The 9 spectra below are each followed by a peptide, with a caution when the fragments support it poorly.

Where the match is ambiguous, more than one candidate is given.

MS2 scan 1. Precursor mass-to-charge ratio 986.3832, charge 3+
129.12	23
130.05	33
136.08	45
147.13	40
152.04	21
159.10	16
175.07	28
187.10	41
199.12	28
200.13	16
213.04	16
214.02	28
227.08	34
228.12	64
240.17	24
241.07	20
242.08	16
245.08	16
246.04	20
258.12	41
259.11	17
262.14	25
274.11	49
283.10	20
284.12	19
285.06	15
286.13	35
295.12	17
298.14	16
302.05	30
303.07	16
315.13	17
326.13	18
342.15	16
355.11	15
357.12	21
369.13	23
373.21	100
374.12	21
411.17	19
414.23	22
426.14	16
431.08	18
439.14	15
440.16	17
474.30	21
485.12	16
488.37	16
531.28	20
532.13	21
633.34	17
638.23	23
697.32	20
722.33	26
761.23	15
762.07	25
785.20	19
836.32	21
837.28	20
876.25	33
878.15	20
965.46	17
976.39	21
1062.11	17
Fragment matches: none made
Best match: not identified
Precursor neutral mass: 2956.128 Da

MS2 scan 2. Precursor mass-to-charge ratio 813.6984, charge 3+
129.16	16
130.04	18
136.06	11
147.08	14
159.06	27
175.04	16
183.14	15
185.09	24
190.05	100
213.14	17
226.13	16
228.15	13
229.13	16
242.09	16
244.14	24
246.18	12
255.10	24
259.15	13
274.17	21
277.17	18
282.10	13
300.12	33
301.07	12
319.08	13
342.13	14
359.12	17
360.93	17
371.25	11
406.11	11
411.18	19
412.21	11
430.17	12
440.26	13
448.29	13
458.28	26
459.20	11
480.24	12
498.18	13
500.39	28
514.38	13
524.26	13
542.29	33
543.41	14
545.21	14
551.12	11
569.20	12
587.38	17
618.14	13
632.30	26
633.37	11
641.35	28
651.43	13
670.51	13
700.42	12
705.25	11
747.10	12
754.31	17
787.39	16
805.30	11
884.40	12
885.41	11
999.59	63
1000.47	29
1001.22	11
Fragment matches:
130.04 → y1-17
147.08 → y1
190.05 → b1
228.15 → y2-18
229.13 → y2-17
246.18 → y2
319.08 → b2
359.12 → y3
458.28 → y4
587.38 → y5
618.14 → b5
700.42 → y6
705.25 → b6
787.39 → y7
999.59 → y9
1000.47 → y9 13C
Best match: (ac)-M(ox)EPSDSASTAM(ox)EEPDSLEVLVK
Assignment confidence: near certain
Calculated mass: 2438.0717 Da
Precursor error: +0.7 ppm
Matched intensity: 34%
Precursor neutral mass: 2438.073 Da
Order taken from the database: P3-D5, A7-E13, P14-D15

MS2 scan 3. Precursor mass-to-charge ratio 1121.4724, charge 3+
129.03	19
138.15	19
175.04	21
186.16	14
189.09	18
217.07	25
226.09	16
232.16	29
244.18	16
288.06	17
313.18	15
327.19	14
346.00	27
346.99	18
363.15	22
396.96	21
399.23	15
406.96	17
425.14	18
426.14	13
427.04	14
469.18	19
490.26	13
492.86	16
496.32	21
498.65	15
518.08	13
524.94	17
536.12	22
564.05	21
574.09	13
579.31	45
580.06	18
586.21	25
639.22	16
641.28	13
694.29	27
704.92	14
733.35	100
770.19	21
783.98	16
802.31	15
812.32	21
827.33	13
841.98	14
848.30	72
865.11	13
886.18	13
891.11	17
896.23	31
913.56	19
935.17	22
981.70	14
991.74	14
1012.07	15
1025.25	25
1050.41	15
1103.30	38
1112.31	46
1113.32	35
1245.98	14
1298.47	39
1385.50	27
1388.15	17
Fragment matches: none made
Best match: unassigned
Precursor neutral mass: 3361.395 Da

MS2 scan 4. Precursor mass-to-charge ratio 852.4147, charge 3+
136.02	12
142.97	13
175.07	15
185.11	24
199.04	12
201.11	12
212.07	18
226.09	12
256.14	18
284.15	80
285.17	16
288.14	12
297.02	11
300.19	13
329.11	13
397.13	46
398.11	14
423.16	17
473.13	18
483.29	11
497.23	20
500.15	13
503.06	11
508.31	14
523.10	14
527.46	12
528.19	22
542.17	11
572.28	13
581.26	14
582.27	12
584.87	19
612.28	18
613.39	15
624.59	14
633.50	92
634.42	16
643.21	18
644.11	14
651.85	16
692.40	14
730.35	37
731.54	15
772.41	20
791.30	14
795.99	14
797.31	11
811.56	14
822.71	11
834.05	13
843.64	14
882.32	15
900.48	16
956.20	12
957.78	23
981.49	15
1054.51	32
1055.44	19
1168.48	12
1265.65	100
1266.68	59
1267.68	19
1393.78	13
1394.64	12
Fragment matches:
175.07 → y1
185.11 → b2
256.14 → a3
284.15 → b3
329.11 → y3
397.13 → b4
398.11 → b4 13C
473.13 → y5
572.28 → y6
584.87 → y14^2
612.28 → b7
633.50 → y15^2
643.21 → y7
730.35 → y8
731.54 → y8 13C
772.41 → y19-18^2
900.48 → y10
1054.51 → y12
1055.44 → y12 13C
1168.48 → y14
1265.65 → y15
1266.68 → y15 13C
1393.78 → y17
1394.64 → y17 13C
Best match: (ac)-AAVLSGASAGS(ph)PAGAPGGPGGLSAVGSGPR
Assignment confidence: likely
Lower-ranked matches: (ac)-AAVLSGAS(ph)AGSPAGAPGGPGGLSAVGSGPR - long shot; (ac)-AAVLS(ph)GASAGSPAGAPGGPGGLSAVGSGPR - long shot
The peaks do not settle the modification site.
Precursor neutral mass: 2554.222 Da

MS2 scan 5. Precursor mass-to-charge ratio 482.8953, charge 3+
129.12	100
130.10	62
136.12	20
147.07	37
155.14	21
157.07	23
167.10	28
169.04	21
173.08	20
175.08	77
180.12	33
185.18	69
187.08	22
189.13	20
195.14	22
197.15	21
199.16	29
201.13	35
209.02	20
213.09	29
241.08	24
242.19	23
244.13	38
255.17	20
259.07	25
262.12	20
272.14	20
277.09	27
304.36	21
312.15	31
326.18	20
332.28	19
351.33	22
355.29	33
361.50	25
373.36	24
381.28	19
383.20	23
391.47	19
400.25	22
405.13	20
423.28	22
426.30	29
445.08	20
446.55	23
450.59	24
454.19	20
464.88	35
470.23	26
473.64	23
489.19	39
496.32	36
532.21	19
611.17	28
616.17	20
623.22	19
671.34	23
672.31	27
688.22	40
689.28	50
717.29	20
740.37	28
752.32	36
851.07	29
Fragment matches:
157.07 → y1-18 or y2^2
175.08 → y1
213.09 → y3^2
312.15 → y2
496.32 → y4
611.17 → y5
740.37 → y6
Best match: IM(ox)ESTQEDALHR picked at isotope +1
Assignment confidence: near certain
Calculated mass: 1444.6616 Da
Matched intensity: 14%
Precursor neutral mass: 1445.664 Da (M+1 peak)
Order taken from the database: I1-Q6

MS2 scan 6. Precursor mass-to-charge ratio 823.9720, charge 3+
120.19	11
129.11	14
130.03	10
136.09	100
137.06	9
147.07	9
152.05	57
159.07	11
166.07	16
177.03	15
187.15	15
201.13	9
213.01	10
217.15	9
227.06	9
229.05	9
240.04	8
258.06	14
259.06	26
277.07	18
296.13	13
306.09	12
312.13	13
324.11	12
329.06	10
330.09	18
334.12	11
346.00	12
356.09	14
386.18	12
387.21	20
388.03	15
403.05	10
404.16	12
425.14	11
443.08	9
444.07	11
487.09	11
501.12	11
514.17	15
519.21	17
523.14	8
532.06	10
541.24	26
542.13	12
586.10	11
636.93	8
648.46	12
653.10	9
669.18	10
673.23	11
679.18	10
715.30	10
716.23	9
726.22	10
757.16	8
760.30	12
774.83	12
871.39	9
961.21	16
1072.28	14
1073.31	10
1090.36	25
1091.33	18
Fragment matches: none made
Best match: not identified
Precursor neutral mass: 2468.894 Da

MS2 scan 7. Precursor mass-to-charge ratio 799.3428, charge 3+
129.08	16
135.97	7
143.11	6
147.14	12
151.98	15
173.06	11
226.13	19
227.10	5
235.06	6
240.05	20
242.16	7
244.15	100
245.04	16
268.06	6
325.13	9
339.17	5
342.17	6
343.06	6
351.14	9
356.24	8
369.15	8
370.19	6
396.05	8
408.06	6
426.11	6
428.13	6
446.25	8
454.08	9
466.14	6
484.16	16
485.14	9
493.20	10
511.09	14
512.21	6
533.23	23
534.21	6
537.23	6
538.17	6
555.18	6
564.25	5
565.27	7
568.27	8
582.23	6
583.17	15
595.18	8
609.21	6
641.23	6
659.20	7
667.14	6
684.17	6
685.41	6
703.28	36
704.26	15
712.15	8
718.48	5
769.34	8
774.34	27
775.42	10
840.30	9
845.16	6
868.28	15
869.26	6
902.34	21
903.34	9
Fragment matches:
129.08 → y1-18
147.14 → y1
226.13 → y2-18
240.05 → b2
244.15 → y2
351.14 → b3-18
369.15 → b3
428.13 → y4-18
446.25 → y4
466.14 → b4-18
484.16 → b4
533.23 → y5
534.21 → y5 13C
555.18 → a5
565.27 → b5-18
583.17 → b5
703.28 → y7
704.26 → y7 13C
769.34 → b7
774.34 → y8
775.42 → y8 13C
840.30 → a8
868.28 → b8
869.26 → b8 13C
902.34 → y10
903.34 → y10 13C
Best match: (pyro)-QKEDVEGVGT(ph)SDGEGAAGLSSDPK
Assignment confidence: toss-up
Lower-ranked matches: (pyro)-QKEDVEGVGTS(ph)DGEGAAGLSSDPK - toss-up
The peaks do not settle the modification site.
Precursor neutral mass: 2395.007 Da

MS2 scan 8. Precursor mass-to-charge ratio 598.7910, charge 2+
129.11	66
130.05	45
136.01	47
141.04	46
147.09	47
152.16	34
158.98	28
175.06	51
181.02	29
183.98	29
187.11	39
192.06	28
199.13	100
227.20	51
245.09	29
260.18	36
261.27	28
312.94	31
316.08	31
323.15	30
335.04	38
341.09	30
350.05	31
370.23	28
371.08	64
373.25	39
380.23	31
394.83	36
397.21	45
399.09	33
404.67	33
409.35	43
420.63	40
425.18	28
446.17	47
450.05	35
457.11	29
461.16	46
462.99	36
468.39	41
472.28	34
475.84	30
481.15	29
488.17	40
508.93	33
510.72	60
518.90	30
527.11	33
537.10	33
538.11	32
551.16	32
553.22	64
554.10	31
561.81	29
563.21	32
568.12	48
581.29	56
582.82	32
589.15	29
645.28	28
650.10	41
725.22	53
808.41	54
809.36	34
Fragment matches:
175.06 → y1
199.13 → a2
227.20 → b2
371.08 → y3
553.22 → y5-98
554.10 → y5-98 13C
Best match: LLM(ox)GDLS(ph)PVR
Assignment confidence: near certain
Calculated mass: 1195.5672 Da
Precursor error: +0.2 ppm
Matched intensity: 14%
Precursor neutral mass: 1195.567 Da
Order taken from the database: M3-S7, P8-V9

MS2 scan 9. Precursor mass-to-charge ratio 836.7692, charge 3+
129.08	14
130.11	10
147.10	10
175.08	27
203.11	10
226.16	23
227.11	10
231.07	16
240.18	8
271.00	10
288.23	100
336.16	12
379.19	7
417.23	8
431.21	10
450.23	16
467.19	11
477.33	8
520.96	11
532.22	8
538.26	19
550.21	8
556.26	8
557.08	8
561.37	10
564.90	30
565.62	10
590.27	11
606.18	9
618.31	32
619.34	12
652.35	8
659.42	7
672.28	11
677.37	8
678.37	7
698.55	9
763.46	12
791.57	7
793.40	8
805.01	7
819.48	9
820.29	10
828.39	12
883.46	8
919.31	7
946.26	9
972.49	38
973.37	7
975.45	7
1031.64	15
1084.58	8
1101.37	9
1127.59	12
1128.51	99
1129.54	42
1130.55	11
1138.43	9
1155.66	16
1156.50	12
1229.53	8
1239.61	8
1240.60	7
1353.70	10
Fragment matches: none made
Best match: unknown
Precursor neutral mass: 2507.286 Da

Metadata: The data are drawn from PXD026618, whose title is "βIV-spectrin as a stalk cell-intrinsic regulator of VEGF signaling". The sample derives from Mus musculus. Spectrometer: Orbitrap Fusion Lumos. Fragment tolerance: 0.5 m/z.